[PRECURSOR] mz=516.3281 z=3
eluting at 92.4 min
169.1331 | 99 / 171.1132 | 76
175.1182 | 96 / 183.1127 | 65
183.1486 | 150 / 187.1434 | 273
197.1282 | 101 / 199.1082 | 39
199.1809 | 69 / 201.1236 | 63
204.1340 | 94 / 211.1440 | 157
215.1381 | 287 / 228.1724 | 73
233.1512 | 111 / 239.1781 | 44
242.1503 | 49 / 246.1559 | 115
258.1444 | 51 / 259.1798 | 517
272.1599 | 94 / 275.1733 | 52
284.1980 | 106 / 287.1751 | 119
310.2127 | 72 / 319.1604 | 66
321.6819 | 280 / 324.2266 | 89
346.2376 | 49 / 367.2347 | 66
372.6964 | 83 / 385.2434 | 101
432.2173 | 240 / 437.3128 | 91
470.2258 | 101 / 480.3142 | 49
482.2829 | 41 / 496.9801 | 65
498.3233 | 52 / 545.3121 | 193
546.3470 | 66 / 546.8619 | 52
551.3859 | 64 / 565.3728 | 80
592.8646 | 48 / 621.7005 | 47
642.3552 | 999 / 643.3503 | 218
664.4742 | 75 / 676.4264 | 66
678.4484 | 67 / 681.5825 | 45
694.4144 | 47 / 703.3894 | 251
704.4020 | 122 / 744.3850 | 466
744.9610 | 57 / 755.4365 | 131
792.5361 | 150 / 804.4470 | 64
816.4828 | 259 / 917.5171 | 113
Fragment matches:
y1	175.1182
b2-NH3	211.1440
b2	228.1724
y2	246.1559
y6++	321.6819
b6-NH3++	324.2266
y4	432.2173
int. PLLL	437.3128
y5	545.3121
b5	551.3859
int. PLLLQ	565.3728
y6	642.3552
b6	664.4742
int. PLLLQL	678.4484
y7	755.4365
b7	792.5361
Sequences that fit:
1. VKPLLLQLPIGEAR, 99%
Modifications: none
Share of listed intensity explained: 36%
Cleavages seen: 9 of 13
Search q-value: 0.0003
Taxon: Cricetulus griseus
Residues the ladder does not order: V1-K2, P3-L5, G11-E12

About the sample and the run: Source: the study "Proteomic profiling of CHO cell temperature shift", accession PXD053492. Origin (species): Cricetulus griseus. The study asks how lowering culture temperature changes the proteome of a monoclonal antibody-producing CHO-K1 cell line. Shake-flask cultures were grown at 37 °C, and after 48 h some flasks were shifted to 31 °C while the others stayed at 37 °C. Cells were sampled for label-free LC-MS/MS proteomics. Recorded for this sample: strain: CHO-K1 (monoclonal antibody producing); material: cells; medium: SFM-II; treatment: temperature shift to 31 °C. The digestion used trypsin. The peptide ions were fragmented by HCD; the mass spectrometer was Orbitrap Eclipse.